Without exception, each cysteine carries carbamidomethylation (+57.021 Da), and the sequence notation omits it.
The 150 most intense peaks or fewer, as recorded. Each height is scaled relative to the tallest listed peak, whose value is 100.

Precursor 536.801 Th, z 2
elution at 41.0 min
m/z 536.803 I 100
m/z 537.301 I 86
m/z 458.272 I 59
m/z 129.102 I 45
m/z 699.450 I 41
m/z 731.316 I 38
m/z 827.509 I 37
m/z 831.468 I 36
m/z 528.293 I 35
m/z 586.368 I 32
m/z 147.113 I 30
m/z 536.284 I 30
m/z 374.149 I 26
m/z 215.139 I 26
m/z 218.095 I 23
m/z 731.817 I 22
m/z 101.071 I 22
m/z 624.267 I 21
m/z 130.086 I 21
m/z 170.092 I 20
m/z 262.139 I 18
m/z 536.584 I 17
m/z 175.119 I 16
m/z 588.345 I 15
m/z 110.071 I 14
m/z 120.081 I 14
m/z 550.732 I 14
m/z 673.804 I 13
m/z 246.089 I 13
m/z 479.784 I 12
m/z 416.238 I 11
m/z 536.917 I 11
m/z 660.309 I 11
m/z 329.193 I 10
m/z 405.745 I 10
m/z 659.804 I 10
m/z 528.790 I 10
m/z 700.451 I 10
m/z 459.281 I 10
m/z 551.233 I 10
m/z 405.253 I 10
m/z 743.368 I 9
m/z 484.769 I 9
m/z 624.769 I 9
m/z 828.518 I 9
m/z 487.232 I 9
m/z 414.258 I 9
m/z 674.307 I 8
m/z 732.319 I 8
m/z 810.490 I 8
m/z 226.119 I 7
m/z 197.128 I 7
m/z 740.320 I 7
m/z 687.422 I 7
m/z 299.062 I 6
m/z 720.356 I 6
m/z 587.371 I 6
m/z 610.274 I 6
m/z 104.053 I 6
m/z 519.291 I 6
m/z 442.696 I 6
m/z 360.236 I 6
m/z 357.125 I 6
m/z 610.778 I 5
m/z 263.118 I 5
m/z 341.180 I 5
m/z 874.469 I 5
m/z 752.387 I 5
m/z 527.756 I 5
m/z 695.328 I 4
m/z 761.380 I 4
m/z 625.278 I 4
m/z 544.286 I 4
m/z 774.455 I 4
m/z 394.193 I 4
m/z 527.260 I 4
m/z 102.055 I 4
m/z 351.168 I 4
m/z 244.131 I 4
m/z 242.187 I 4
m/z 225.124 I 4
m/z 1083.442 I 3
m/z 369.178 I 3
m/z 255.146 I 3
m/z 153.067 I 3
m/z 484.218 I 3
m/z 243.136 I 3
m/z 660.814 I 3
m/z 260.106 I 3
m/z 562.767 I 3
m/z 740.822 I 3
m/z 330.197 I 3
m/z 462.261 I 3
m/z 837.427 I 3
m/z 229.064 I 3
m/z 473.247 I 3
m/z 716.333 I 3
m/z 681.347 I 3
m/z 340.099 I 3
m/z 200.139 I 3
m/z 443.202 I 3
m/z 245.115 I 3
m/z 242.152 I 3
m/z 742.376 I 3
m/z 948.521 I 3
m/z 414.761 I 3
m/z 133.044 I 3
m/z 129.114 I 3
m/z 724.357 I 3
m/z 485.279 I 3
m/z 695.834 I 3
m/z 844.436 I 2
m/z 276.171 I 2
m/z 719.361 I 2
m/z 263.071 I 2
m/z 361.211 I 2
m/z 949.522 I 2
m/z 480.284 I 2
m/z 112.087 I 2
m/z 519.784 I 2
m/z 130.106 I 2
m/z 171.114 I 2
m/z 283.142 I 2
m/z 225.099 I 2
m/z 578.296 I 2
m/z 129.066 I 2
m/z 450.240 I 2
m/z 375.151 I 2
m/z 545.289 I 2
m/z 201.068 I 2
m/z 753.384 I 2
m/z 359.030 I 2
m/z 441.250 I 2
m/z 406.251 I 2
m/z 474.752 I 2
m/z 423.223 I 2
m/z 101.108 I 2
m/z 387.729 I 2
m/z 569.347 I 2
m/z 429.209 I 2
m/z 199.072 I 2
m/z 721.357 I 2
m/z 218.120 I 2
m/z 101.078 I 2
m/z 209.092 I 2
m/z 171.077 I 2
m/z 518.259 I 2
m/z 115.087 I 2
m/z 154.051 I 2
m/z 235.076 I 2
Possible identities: {"NMQLKPVSR": "50%", "NMQIKPVSR": "50%"}
I/L variants: identical fragment masses.
Observed mass: 1071.587 Da
Peak annotations, assuming the first:
ion	m/z
parent++	536.803
parent++ isotope	537.301
y4	458.272
y6	699.450
y7	827.509
y5	586.368
b3	374.149
a2	218.095
imm(Q)	101.071
y1	175.119
b2	246.089
y7-NH3++	405.745
y6 isotope	700.451
y7-H2O++	405.253
y7 isotope	828.518
b4	487.232
y7++	414.258
y7-NH3	810.490
y5 isotope	587.371
imm(M)	104.053
b3-NH3	357.125
b2-NH3	229.064
y7++ isotope	414.761
imm(R)	129.114
imm(R-NH3)	112.087
b3 isotope	375.151
y4-NH3	441.250
y7-NH3++ isotope	406.251
imm(K)	101.108

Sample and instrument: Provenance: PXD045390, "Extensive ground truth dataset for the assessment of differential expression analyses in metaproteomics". Enzyme used for proteolysis: trypsin. Data were collected with HCD fragmentation on Orbitrap Exploris 480.